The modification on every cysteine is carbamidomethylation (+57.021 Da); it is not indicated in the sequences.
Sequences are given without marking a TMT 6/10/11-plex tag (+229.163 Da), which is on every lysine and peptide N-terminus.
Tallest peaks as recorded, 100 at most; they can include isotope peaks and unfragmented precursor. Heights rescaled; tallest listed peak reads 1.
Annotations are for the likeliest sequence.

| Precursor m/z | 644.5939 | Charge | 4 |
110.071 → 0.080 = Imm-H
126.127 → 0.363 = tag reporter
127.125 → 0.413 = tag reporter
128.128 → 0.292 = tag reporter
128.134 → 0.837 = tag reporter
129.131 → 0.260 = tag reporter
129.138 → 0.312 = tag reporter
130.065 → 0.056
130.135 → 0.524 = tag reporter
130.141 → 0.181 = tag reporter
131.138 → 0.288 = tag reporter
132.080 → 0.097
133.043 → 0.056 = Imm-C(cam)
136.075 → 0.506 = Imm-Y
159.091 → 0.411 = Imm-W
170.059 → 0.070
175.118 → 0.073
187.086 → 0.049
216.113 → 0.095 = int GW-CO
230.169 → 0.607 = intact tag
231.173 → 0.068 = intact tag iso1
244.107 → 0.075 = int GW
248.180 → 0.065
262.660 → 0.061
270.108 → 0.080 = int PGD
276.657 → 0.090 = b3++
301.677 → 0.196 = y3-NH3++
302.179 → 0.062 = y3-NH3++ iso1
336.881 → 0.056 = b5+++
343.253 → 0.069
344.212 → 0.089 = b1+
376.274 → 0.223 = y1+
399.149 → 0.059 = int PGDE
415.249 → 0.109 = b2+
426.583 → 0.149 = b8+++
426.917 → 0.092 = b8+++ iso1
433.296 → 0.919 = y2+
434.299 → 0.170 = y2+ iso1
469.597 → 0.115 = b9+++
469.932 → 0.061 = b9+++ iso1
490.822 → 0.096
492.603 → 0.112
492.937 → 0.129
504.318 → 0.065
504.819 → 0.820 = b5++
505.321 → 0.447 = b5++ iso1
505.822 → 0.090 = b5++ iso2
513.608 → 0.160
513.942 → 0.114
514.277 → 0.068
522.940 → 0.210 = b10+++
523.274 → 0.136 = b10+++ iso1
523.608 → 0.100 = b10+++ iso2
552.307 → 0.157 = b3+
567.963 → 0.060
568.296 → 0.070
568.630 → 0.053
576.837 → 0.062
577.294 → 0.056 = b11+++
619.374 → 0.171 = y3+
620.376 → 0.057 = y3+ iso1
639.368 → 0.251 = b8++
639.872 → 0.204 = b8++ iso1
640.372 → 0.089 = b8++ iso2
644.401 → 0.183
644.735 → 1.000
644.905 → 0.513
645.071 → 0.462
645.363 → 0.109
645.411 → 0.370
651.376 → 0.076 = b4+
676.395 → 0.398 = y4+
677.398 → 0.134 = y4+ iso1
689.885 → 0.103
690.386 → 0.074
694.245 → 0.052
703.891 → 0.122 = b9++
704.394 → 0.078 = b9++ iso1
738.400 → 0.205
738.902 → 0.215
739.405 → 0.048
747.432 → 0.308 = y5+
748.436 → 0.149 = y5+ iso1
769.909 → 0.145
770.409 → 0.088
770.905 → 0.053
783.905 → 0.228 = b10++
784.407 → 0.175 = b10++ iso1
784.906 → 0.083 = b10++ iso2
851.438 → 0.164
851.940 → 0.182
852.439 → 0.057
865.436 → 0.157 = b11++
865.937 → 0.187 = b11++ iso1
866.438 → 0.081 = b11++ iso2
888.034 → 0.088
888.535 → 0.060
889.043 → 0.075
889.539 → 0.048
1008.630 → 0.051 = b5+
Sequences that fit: {"NAHVKPGDECYVAGWGK": 0.99}
Molecular formula: C107[13C]12H182N27[15N]3O31S
Mass error: -6.1 ppm
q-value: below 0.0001
Order not shown by the fragments: P6-D8

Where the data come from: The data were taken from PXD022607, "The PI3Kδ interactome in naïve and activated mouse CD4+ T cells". The sample was taken from Mus musculus. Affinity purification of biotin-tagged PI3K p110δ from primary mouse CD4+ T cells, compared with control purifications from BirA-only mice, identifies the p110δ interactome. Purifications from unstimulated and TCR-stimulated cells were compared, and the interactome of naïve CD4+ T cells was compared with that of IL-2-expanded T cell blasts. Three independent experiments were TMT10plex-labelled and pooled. Proteins were subjected to digestion with trypsin. How were the spectra acquired? On Q Exactive Plus, using HCD.